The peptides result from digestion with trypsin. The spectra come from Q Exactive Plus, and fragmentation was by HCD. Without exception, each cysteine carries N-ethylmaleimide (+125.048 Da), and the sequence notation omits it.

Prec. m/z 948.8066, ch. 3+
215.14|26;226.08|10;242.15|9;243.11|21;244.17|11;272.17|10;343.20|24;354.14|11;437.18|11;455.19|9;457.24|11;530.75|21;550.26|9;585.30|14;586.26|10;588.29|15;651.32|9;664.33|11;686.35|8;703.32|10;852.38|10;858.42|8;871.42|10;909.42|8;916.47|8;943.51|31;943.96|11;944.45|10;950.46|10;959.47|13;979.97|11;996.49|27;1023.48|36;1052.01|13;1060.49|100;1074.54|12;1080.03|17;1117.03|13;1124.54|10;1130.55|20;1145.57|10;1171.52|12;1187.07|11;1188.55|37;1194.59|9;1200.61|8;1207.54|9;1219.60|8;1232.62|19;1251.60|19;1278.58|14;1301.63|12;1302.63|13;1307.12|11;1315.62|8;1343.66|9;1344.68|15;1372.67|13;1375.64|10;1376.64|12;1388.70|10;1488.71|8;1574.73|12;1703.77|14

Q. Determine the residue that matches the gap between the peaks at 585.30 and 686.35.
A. The residue matching the gap of 101.05 is threonine (T), residue mass 101.05.

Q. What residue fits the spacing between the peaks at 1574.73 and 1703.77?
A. The gap comes to 129.04. The residue that fits is glutamate (E), residue mass 129.04.

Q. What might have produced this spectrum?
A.
- TIQNQTISAAIESDAIQPLM(+15.99)DHFER 90%

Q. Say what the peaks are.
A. b2 215.14, internal-IQ 242.15, internal-QN 243.11, b3 343.20, b4 457.24, y8^2+ 530.75, b5 585.30, y9-NH3^2+ 586.26, y4 588.29, y10^2+ 651.32, b6 686.35, y5 703.32, y14^2+ 852.38, y16^2+ 944.45, y17^2+ 979.97, y8-CH4SO 996.49, y18^2+ 1023.48, y8 1060.49, y19^2+ 1080.03, y20^2+ 1130.55, y9-NH3 1171.52, y9 1188.55, y21^2+ 1194.59, y22-CH4SO^2+ 1219.60, y22^2+ 1251.60, y10 1301.63, y10 isotope 1302.63, y23-NH3^2+ 1307.12, y23^2+ 1315.62, y11 1372.67, y13 1574.73, y14 1703.77

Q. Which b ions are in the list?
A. b2, b3, b4, b5 and b6.

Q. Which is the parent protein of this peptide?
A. Protein associated with topo II related - 1, isoform A (Patr-1, Q9VEN9), residues 923 to 947.

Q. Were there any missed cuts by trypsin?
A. It has none.